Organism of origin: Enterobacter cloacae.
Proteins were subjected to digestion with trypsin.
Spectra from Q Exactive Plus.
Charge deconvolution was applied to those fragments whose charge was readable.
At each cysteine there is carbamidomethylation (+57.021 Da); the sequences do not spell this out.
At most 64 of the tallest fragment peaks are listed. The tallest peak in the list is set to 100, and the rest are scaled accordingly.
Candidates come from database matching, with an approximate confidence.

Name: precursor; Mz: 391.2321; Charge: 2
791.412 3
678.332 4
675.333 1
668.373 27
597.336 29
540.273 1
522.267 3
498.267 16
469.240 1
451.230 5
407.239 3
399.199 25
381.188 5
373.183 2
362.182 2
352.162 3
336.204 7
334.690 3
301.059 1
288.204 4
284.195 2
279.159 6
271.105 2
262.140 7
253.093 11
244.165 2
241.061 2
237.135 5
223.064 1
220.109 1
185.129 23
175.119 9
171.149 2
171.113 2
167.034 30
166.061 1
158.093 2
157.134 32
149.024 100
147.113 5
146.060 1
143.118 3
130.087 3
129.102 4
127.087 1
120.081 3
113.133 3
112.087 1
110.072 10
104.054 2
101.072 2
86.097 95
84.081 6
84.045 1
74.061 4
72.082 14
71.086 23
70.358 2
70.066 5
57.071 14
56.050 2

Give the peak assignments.
y1 +K 147.11, y2 +D 262.14, y3 +H 399.20, y4 +V 498.27, y5 +V 597.34, y6 +A 668.37, y6^2 334.69, b2 +LA 185.13, b3 +V 284.20, y1-H2O 129.10, y1-NH3 130.09, y3-H2O 381.19, a2 157.13, int. AV-CO 143.12, int. AV 171.11, int. VH 237.14, int. HD 253.09, int. VVH 336.20, int. VHD 352.16, int. AVVH 407.24, int. VVHD 451.23, Imm-V 72.08, Imm-K-NH3 84.08, Imm-L/I 86.10, Imm-H 110.07

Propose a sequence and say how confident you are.
LAVVHDK
Confidence in the match: 0.99

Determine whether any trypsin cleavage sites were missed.
None were missed.

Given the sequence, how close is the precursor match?
We calculate m/z 391.2320, so the error is +0.3 ppm.

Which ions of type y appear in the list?
y1, y2, y3, y4, y5 and y6.

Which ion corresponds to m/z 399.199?
The ion observed at m/z 399.199 is y3. It represents the last 3 residues (HDK), charge 1+.